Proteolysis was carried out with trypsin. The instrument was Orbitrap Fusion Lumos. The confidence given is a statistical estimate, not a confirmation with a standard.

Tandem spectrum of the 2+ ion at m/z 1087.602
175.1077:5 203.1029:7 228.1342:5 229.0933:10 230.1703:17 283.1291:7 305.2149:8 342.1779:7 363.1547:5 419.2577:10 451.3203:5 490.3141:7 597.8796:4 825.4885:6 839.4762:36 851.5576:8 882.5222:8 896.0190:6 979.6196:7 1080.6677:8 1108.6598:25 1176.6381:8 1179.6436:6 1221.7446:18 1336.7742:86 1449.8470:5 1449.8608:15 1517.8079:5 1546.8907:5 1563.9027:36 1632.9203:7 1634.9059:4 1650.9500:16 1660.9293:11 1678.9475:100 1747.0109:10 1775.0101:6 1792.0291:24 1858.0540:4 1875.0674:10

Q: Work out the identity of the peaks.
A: 283.1291 = y2 +TY | 419.2577 = b1 +(tmtpro)-N | 851.5576 = b2 +K(tmtpro) | 979.6196 = b3 +Q | 1108.6598 = b4 +E | 1221.7446 = b5 +L | 1336.7742 = b6 +D | 1449.8608 = b7 +I | 1563.9027 = b8 +N | 839.4762 = b9^2 +N | 896.0190 = b10^2 +I | 1660.9293 = b9-NH3 | 1080.6677 = a4 | 175.1077 = int TT-CO | 203.1029 = int TT | 228.1342 = int IN | 229.0933 = int NN | 342.1779 = int INN | 305.2149 = cleaved tag

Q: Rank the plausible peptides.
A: (tmtpro)-NK(tmtpro)QELDINNITTY (very high)

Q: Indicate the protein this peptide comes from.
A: Calbindin (Calb1, P12658), residues 222 to 234.

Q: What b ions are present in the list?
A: b1, b2, b3, b4, b5, b6, b7, b8, b9 and b10.

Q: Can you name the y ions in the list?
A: y2.

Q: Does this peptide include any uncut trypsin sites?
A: Missed cleavage count: 1; located after K2.